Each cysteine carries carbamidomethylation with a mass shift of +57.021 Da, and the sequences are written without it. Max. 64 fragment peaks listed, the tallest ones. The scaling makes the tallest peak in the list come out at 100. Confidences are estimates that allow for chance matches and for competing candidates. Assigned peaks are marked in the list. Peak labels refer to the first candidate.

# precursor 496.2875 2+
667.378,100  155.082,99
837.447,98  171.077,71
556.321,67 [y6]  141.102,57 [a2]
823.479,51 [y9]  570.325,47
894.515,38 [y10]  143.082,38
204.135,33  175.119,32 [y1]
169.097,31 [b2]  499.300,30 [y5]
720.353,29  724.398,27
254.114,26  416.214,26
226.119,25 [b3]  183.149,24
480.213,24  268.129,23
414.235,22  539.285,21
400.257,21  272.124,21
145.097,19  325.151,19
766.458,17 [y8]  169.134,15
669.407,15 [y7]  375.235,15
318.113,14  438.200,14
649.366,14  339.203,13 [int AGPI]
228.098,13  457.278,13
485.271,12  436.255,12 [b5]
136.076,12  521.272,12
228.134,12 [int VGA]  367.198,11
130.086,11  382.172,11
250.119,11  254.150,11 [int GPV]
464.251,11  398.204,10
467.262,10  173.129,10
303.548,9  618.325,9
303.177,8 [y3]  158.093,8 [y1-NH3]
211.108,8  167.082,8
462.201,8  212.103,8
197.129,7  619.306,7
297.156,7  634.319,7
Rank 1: PAGPIGPVGAR (almost certain)
Elemental formula: C44H74N14O12
Explained intensity: 28%
Cleavages seen: 8 of 10
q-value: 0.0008
Protein's organism: Equus caballus
Specificity: one end was not made by the enzyme
Residues the ladder does not order: P7-V8, G9-A10

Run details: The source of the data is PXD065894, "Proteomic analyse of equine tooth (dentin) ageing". Source organism: Equus caballus. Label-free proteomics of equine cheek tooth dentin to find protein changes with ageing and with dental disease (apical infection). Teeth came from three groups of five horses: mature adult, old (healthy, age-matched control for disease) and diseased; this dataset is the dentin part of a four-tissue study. Recorded for this sample: material: dentin. Digested with trypsin. The mass spectrometer was Q Exactive HF.